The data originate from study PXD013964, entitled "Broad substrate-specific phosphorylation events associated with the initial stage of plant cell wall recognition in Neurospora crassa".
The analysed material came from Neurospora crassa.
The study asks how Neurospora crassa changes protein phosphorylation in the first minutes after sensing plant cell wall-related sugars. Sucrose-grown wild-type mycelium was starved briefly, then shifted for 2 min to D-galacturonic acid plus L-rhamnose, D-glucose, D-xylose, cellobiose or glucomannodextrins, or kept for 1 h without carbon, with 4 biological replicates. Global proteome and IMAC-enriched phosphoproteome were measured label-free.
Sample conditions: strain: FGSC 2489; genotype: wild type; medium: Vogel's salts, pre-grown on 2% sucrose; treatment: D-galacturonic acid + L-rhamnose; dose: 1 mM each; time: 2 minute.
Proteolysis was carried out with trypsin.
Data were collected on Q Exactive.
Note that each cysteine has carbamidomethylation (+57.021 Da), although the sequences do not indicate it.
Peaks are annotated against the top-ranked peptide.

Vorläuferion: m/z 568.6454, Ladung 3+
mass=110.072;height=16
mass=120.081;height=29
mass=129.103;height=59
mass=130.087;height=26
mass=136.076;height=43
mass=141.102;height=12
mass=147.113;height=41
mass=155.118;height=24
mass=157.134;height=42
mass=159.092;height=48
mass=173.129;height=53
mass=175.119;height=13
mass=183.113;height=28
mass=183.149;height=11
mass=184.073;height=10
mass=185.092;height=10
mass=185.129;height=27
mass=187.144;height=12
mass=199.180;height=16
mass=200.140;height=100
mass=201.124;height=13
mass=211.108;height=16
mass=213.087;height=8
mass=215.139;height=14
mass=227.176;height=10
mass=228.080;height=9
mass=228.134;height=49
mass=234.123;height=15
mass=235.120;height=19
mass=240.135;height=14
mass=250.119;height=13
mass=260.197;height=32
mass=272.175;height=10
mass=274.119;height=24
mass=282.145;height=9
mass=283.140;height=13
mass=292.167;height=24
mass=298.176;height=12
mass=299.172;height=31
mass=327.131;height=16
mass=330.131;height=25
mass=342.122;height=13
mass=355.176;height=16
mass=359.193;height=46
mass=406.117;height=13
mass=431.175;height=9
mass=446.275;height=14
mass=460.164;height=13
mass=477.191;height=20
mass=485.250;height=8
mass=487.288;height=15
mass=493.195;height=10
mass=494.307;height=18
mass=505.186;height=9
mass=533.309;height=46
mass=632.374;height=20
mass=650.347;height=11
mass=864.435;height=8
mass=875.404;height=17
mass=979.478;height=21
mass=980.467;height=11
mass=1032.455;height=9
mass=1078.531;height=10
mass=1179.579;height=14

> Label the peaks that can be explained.
  129.103 y1-18
  130.087 y1-17
  136.076 immonium Y
  147.113 y1
  200.140 a2
  211.108 b2-17
  228.134 b2
  282.145 b3-17
  299.172 b3
  330.131 VDD internal
  359.193 y3
  431.175 TVDD internal
  487.288 y4
  493.195 DDVY internal
  650.347 y5
  864.435 y7
  979.478 y8
  1078.531 y9
  1179.579 y10

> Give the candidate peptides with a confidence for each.
NLAILTVDDVYKPDK, probability 99%

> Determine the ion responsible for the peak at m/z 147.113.
At m/z 147.113: y1, corresponding to the last residue (K), charge 1+.

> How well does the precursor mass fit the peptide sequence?
With a calculated m/z of 568.6453, the error comes to +0.1 ppm.

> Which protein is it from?
Sulfate adenylyltransferase (cys-11, Q7SE75), residues 113 to 127.